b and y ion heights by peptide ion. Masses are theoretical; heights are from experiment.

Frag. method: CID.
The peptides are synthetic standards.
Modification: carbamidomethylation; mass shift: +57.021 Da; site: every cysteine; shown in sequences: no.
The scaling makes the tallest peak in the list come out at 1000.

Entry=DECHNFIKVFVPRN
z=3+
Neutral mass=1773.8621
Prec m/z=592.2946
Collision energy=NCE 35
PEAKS
245.077 = 40 b2, 366.214 = 30 y6²⁺, 386.215 = 320 y3, 402.142 = 30 b6²⁺, 405.107 = 40 b3
430.261 = 150 y7²⁺, 458.685 = 30 b7²⁺, 485.283 = 310 y4, 486.803 = 110 y8²⁺, 522.732 = 70 b8²⁺
542.166 = 130 b4, 560.337 = 80 y9²⁺, 572.266 = 490 b9²⁺, 617.359 = 150 y10²⁺, 632.352 = 1000 y5
645.800 = 150 b10²⁺, 656.209 = 60 b5, 685.888 = 200 y11²⁺, 695.335 = 90 b11²⁺, 731.420 = 630 y6
743.861 = 20 b12²⁺, 765.904 = 410 y12²⁺, 803.278 = 210 b6, 821.912 = 50 b13²⁺, 830.425 = 10 y13²⁺
859.515 = 150 y7, 916.362 = 620 b7, 1044.457 = 90 b8
$$$$

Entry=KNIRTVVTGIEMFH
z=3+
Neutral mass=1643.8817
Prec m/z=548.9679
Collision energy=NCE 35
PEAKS
156.077 = 120 y1, 178.618 = 10 b3²⁺, 217.596 = 10 y3²⁺, 243.145 = 60 b2, 256.669 = 40 b4²⁺
282.118 = 10 y4²⁺, 303.145 = 170 y2, 307.193 = 20 b5²⁺, 338.660 = 90 y5²⁺, 356.229 = 100 b3
367.171 = 50 y6²⁺, 406.261 = 170 b7²⁺, 417.694 = 170 y7²⁺, 434.186 = 190 y3, 456.785 = 330 b8²⁺
467.229 = 90 y8²⁺, 485.296 = 200 b9²⁺, 512.330 = 140 b4, 516.763 = 160 y9²⁺, 541.838 = 150 b10²⁺
563.228 = 330 y4, 567.287 = 40 y10²⁺, 606.359 = 240 b11²⁺, 613.378 = 80 b5, 645.337 = 110 y11²⁺
671.879 = 280 b12²⁺, 676.312 = 180 y5, 701.879 = 230 y12²⁺, 712.446 = 220 b6, 733.334 = 460 y6
745.413 = 570 b13²⁺, 758.901 = 1000 y13²⁺, 811.515 = 160 b7, 834.381 = 400 y7, 912.562 = 50 b8
933.450 = 100 y8, 969.584 = 110 b9
$$$$

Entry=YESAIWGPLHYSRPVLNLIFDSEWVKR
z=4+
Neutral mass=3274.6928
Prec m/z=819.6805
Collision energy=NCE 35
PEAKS
293.113 = 103 b2, 380.145 = 26 b3, 451.182 = 51 b4, 533.769 = 26 y8²⁺, 564.266 = 51 b5
588.362 = 51 y4, 708.053 = 51 y17³⁺, 750.346 = 77 b6, 753.739 = 51 y18³⁺, 804.436 = 51 y6
807.367 = 77 b7, 842.792 = 1000 y21³⁺, 858.478 = 26 y14²⁺, 904.420 = 667 b8, 919.463 = 51 y7
942.513 = 872 y23³⁺, 966.192 = 333 y24³⁺, 980.044 = 51 y16²⁺, 992.507 = 51 b17²⁺, 1049.049 = 103 b18²⁺
1061.576 = 103 y17²⁺, 1066.532 = 154 y8, 1105.591 = 51 b19²⁺, 1179.616 = 51 y9
$$$$

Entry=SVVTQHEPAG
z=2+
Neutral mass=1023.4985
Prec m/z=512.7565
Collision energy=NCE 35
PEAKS
187.108 = 350 b2, 244.129 = 190 y3, 286.176 = 220 b3, 370.172 = 40 y7²⁺, 373.172 = 60 y4
387.224 = 90 b4, 391.196 = 40 b7²⁺, 419.706 = 1000 y8²⁺, 439.722 = 160 b8²⁺, 469.241 = 100 y9²⁺
475.241 = 850 b9²⁺, 638.289 = 140 y6, 652.341 = 60 b6, 739.337 = 790 y7, 781.384 = 350 b7
838.405 = 880 y8, 878.437 = 10 b8
$$$$

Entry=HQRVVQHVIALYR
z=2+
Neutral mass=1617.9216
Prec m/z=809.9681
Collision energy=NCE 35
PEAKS
266.125 = 60 b2, 338.182 = 50 y2, 367.732 = 20 y6²⁺, 374.714 = 170 b6²⁺, 422.226 = 110 b3
443.244 = 360 b7²⁺, 451.266 = 50 y3, 492.778 = 590 b8²⁺, 521.294 = 60 b4, 522.303 = 170 y4
549.320 = 430 b9²⁺, 584.839 = 1000 b10²⁺, 599.359 = 20 y10²⁺, 620.363 = 120 b5, 635.388 = 210 y5
641.381 = 270 b11²⁺, 677.409 = 370 y11²⁺, 722.912 = 170 b12²⁺, 734.456 = 190 y6, 741.439 = 270 y12²⁺
748.421 = 210 b6, 871.515 = 300 y7, 885.480 = 150 b7, 984.549 = 190 b8, 999.573 = 290 y8
1097.633 = 190 b9, 1098.642 = 450 y9, 1168.670 = 140 b10, 1197.710 = 530 y10, 1281.754 = 90 b11
1353.811 = 20 y11, 1444.817 = 310 b12
$$$$

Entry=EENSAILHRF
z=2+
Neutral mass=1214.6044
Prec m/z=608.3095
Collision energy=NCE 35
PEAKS
259.092 = 26 b2, 322.187 = 256 y2, 373.135 = 51 b3, 459.246 = 539 y3, 460.167 = 128 b4
479.267 = 308 y8²⁺, 525.770 = 564 b9²⁺, 531.205 = 103 b5, 543.788 = 128 y9²⁺, 572.330 = 1000 y4
644.289 = 51 b6, 685.414 = 410 y5, 756.452 = 154 y6, 757.373 = 103 b7, 843.484 = 154 y7
894.432 = 128 b8, 957.526 = 103 y8
$$$$

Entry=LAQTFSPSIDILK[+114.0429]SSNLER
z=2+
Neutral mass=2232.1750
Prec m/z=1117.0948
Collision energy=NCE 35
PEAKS
414.235 = 20 b4, 417.246 = 30 y3, 531.289 = 50 y4, 561.303 = 40 b5, 618.321 = 130 y5
648.335 = 70 b6, 705.353 = 500 y6, 745.388 = 20 b7, 793.431 = 110 y13²⁺, 832.420 = 20 b8
836.947 = 50 y14²⁺, 908.976 = 30 b16²⁺, 910.481 = 80 y15²⁺, 945.504 = 40 b9, 947.490 = 380 y7
961.005 = 70 y16²⁺, 1025.034 = 70 y17²⁺, 1060.531 = 550 b10, 1173.615 = 240 b11, 1286.699 = 40 b12
1288.686 = 410 y10, 1401.770 = 70 y11, 1488.802 = 70 y12, 1528.837 = 120 b13, 1585.854 = 1000 y13
1615.869 = 30 b14, 1672.886 = 520 y14, 1702.901 = 10 b15, 1816.944 = 10 b16, 1819.955 = 80 y15
1921.003 = 40 y16, 1930.028 = 20 b17
$$$$

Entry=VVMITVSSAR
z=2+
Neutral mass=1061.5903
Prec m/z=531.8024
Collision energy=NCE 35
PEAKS
175.119 = 50 y1, 199.144 = 260 b2, 246.156 = 110 y2, 260.148 = 20 y5²⁺, 330.185 = 280 b3
333.188 = 310 y3, 367.214 = 80 y7²⁺, 420.220 = 470 y4, 432.734 = 410 y8²⁺, 443.269 = 340 b4
482.268 = 70 y9²⁺, 519.289 = 400 y5, 544.316 = 150 b5, 620.336 = 770 y6, 643.385 = 220 b6
730.417 = 190 b7, 733.420 = 460 y7, 817.449 = 60 b8, 864.461 = 1000 y8, 888.486 = 40 b9
963.529 = 10 y9
$$$$